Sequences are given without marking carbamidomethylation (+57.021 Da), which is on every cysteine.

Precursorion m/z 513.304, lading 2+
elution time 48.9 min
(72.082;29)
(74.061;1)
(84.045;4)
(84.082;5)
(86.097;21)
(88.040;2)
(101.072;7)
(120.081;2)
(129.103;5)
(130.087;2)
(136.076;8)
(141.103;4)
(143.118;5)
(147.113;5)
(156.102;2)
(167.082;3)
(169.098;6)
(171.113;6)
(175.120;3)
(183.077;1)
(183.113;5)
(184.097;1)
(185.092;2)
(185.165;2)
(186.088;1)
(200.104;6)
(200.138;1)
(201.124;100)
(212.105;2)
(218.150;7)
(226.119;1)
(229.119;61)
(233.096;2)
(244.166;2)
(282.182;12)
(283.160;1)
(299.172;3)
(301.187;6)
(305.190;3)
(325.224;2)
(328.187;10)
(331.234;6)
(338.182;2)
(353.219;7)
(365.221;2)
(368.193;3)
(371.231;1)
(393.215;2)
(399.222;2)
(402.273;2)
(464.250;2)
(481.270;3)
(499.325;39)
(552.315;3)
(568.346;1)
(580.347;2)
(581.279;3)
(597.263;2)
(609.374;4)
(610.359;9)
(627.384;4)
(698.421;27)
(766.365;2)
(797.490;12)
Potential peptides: {"DLVAQPALAK": "confident"}
Modifications: none
Formula: C46H80N12O14
Monoisotopic mass: 1024.5917 Da
Explained intensity: 84%
Bonds covered: 8 of 9
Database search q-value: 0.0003
Precursor neutral mass: 1024.593 Da
Matched peaks:
(72.082;29) "immonium V"
(74.061;1) "?"
(84.045;4) "immonium Q-NH3"
(84.082;5) "immonium K-NH3"
(86.097;21) "immonium L/I"
(88.040;2) "a1"
(101.072;7) "immonium Q"
(120.081;2) "?"
(129.103;5) "y1-H2O"
(130.087;2) "y1-NH3"
(136.076;8) "?"
(141.103;4) "int(PA-CO)"
(143.118;5) "int(VA-CO)"
(147.113;5) "y1"
(156.102;2) "?"
(167.082;3) "?"
(169.098;6) "int(PA)"
(171.113;6) "int(VA)"
(175.120;3) "?"
(183.077;1) "?"
(183.113;5) "?"
(184.097;1) "?"
(185.092;2) "?"
(185.165;2) "?"
(186.088;1) "?"
(200.104;6) "int(AQ)"
(200.138;1) "y2-H2O"
(201.124;100) "a2"
(212.105;2) "?"
(218.150;7) "y2"
(226.119;1) "int(QP)"
(229.119;61) "b2"
(233.096;2) "?"
(244.166;2) "?"
(282.182;12) "int(PAL)"
(283.160;1) "?"
(299.172;3) "int(VAQ)"
(301.187;6) "?"
(305.190;3) "?"
(325.224;2) "?"
(328.187;10) "b3"
(331.234;6) "y3"
(338.182;2) "?"
(353.219;7) "int(PALA)"
(365.221;2) "?"
(368.193;3) "int(AQPA)"
(371.231;1) "a4"
(393.215;2) "?"
(399.222;2) "b4"
(402.273;2) "y4"
(464.250;2) "?"
(481.270;3) "?"
(499.325;39) "y5"
(552.315;3) "?"
(568.346;1) "?"
(580.347;2) "?"
(581.279;3) "?"
(597.263;2) "?"
(609.374;4) "?"
(610.359;9) "y6-NH3"
(627.384;4) "y6"
(698.421;27) "y7"
(766.365;2) "?"
(797.490;12) "y8"

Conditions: Biological source: Segatella baroniae B14. Recorded for this sample: strain: B14; material: cells; medium: M2-B. Protease: trypsin. Spectra were recorded on Q Exactive HF using HCD fragmentation.